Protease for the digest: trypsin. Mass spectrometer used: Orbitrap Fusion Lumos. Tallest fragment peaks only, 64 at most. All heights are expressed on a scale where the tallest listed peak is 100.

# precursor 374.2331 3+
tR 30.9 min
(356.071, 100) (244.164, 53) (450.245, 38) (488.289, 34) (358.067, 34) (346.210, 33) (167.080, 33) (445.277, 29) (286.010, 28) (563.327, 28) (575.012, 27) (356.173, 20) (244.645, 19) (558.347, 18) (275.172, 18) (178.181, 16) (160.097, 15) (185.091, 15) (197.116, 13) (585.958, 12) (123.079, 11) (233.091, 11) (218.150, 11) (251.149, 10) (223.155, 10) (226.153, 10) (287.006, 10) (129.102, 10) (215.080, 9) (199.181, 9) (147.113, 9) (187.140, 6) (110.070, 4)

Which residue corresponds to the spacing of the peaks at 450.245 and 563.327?
gap=113.082; residue=leucine or isoleucine (L/I); residue mass=113.084

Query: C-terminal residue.
That is lysine (K).

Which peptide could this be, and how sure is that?
HLGAALIVAGAK (confidence 99%)

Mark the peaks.
450.25 (b5), 346.21 (y4), 445.28 (y5), 563.33 (b6), 275.17 (y3), 218.15 (y2), 251.15 (b2), 223.16 (a2), 129.10 (y1-H2O), 147.11 (y1), 110.07 (imm H)

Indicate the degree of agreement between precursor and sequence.
Theoretical m/z 374.2328; mass error +0.9 ppm.

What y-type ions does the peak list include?
y1, y2, y3, y4 and y5.